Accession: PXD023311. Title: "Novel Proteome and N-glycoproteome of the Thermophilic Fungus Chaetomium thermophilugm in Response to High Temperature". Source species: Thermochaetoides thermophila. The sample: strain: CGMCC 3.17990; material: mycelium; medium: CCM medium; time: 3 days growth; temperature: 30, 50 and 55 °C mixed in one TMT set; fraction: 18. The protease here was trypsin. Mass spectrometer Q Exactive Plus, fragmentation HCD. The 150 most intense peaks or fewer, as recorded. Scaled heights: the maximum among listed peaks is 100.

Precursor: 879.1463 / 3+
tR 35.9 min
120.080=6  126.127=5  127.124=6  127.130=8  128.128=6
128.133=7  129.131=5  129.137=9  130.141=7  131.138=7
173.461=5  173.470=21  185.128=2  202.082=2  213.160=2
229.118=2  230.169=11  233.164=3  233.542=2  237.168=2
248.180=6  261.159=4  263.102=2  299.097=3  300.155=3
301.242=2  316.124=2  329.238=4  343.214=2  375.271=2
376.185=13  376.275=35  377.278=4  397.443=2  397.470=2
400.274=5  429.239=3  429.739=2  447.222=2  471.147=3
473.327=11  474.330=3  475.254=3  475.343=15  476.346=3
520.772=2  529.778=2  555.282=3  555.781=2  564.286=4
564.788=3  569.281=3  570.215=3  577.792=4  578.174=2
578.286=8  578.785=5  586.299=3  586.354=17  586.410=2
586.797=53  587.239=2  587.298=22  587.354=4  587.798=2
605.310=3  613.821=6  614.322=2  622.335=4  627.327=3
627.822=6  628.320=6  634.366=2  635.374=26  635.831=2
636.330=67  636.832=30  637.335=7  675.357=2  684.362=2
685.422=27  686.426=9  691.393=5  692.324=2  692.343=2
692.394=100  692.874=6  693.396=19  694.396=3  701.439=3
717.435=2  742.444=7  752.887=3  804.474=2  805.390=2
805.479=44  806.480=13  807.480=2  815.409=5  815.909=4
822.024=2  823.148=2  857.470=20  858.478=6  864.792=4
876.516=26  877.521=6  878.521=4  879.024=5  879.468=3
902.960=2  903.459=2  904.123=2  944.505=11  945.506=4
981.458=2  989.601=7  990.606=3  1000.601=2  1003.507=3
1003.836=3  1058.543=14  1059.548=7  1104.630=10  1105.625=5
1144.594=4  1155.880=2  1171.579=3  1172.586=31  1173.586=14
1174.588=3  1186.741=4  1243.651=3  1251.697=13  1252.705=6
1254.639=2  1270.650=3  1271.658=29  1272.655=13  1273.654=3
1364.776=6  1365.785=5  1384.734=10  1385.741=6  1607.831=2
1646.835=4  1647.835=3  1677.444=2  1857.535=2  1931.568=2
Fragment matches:
120.080	imm(F)
126.127	reporter ion
127.124	reporter ion
127.130	reporter ion
128.128	reporter ion
128.133	reporter ion
129.131	reporter ion
129.137	reporter ion
130.141	reporter ion
131.138	reporter ion
185.128	internal-LA
202.082	internal-SN
213.160	internal-VL
229.118	internal-DL
230.169	intact tag
233.164	internal-LF-CO
261.159	internal-LF
263.102	internal-FD
300.155	internal-DLA
301.242	a1
316.124	internal-SNN
329.238	b1
376.185	internal-LFD
376.275	y1
377.278	y1 13C
400.274	b2
447.222	internal-FDLA
475.254	internal-VLFD
475.343	y2
476.346	y2 13C
586.354	b3
635.374	y3
685.422	b4
686.426	b4 13C
692.394	y4
693.396	y4 13C
694.396	y4 13C2
742.444	b5
805.479	y5
806.480	y5 13C
807.480	y5 13C2
857.470	b6
858.478	b6 13C
876.516	y6
877.521	y6 13C
878.521	y6 13C2
944.505	b7
945.506	b7 13C
989.601	y7
990.606	y7 13C
1058.543	b8
1059.548	b8 13C
1104.630	y8
1105.625	y8 13C
1144.594	a9
1172.586	b9
1173.586	b9 13C
1174.588	b9 13C2
1251.697	y9
1252.705	y9 13C
1254.639	b10-NH3
1271.658	b10
1272.655	b10 13C
1273.654	b10 13C2
1364.776	y10
1365.785	y10 13C
1384.734	b11
1385.741	b11 13C
1646.835	b13
1647.835	b13 13C
Hits:
  (+229.16)-VAWVGDSNNVLFDLAIGC(+57.02)VK(+229.16) | 99%
Molecular formula: C114[13C]8H193N27[15N]2O33S | Calculated mass: 2634.4245 Da | Backbone bonds with an ion: 19 of 19 | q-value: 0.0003 | Source protein: Ornithine carbamoyltransferase, mitochondrial (CTHT_0008700, G0S045) | Protein positions: 199-218 | Precursor neutral mass: 2634.417 Da